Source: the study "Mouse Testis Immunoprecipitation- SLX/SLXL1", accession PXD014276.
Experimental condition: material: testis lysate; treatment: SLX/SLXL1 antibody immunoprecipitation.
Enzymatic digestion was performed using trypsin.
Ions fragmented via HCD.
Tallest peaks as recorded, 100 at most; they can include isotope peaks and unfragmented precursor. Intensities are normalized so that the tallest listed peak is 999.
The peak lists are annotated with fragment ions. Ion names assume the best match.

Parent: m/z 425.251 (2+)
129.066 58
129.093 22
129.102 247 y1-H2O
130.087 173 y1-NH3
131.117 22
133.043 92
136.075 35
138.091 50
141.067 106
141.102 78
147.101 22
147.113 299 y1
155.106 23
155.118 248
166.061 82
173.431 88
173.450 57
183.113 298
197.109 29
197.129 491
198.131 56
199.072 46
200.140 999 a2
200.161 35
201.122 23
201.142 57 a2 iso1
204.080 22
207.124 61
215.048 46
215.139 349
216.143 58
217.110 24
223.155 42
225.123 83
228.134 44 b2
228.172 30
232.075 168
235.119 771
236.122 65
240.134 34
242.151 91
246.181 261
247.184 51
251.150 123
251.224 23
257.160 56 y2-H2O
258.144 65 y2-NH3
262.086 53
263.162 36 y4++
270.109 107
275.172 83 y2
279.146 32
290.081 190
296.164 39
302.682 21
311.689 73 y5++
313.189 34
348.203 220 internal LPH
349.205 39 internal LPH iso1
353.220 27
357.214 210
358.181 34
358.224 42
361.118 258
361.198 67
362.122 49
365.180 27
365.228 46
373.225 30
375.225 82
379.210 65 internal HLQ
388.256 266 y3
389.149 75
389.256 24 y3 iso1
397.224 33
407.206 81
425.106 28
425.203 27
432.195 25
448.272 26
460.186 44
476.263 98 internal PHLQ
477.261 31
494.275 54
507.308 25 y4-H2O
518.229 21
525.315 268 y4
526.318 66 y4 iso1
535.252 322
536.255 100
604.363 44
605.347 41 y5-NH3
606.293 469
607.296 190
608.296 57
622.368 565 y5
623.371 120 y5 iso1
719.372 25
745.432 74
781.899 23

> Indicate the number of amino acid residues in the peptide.
Residues: 7.

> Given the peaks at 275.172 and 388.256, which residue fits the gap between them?
Spacing 113.084 -> leucine or isoleucine (L/I), residue mass 113.084.

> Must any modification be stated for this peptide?
None to report.

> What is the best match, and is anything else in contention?
NLPHLQK - very likely

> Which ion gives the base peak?
Assignment for m/z 200.140: a2, i.e. the first 2 residues (NL), charge 1+, minus CO.

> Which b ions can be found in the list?
b2.

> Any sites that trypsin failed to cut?
Zero.

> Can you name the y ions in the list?
y1, y2, y3, y4 and y5.